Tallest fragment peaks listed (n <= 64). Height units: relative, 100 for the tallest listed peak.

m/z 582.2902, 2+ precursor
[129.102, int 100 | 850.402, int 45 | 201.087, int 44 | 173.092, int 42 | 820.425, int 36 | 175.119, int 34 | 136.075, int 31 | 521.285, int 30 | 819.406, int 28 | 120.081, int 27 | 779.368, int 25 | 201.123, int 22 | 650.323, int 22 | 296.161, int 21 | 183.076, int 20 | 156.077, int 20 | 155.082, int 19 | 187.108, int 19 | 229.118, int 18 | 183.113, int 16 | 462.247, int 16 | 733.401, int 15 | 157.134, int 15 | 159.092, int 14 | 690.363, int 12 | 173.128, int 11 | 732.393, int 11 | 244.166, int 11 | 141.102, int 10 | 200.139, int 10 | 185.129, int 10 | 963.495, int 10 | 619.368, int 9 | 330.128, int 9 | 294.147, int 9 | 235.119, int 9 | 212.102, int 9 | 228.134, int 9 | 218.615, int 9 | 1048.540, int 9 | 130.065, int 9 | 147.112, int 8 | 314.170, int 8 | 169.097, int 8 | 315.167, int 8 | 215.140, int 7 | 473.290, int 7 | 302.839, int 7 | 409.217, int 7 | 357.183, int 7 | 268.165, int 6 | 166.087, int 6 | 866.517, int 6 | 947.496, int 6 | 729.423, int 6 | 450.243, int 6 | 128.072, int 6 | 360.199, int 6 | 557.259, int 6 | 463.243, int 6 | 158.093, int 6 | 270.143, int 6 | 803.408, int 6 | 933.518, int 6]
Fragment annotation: 166.087: y1 +F; 294.147: y2 +Q; 450.243: y3 +R; 521.285: y4 +A; 650.323: y5 +E; 779.368: y6 +E; 850.402: y7 +A; 963.495: y8 +L; 201.087: b2 +EA; 314.170: b3 +L; 183.076: b2-H2O; 296.161: b3-H2O; 173.092: a2; 330.128: int. AEE; 120.081: immonium F
First choice: EALAEEARQF (prob. 99%)
PTMs: none
Formula: C50H78N14O18
Mass error: +3.4 ppm
Matched intensity: 33%
Bonds covered: 8 of 9
Protein: Alpha-ketoglutarate-dependent taurine dioxygenase (ALT_0012, A0AAN4PB49)
Residues: 363-372
Order not fixed by the main ion series: E1-A2

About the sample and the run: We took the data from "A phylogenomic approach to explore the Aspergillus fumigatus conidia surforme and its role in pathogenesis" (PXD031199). Conditions of this sample: material: conidial surface peptides (trypsin shaving); medium: potato dextrose agar. Digest: trypsin. Measured on Q Exactive HF.